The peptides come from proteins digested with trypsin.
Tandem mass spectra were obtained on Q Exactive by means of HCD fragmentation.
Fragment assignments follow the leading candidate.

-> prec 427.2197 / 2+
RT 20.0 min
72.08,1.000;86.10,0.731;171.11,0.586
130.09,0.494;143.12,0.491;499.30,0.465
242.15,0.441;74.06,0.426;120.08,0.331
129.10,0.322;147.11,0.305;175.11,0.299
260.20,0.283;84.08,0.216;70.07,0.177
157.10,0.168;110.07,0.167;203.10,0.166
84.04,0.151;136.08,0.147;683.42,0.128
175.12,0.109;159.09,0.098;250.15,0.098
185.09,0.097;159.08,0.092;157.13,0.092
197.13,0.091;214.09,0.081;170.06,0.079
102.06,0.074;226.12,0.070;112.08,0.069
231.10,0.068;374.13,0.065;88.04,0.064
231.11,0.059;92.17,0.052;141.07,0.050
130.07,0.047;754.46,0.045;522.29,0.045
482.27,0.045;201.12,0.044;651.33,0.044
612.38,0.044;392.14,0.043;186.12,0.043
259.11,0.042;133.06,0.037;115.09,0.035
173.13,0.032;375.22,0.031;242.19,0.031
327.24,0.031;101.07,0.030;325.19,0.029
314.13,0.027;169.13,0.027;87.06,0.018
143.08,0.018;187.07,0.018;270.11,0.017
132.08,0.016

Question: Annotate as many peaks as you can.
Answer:
mz,ion
147.11,y1
260.20,y2
375.22,y3
522.29,y4
651.33,y5
203.10,b2
129.10,y1-H2O
130.09,y1-NH3
242.19,y2-H2O
185.09,b2-H2O
314.13,b3-H2O
74.06,a1
175.11,a2
374.13,int(EFD-H2O)
392.14,int(EFD)
84.04,immonium E-H2O
84.08,immonium K-NH3
86.10,immonium L/I
88.04,immonium D
102.06,immonium E
120.08,immonium F

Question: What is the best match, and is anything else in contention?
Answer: TTEFDIK
Assignment confidence: 0.99
Probable co-eluting peptide: VAALPQVR, charge 2, m/z 427.27; its peaks: b2 171.11, y1 175.12, b3 242.15, y4 499.30, y5 612.38, y6 683.42, y7 754.46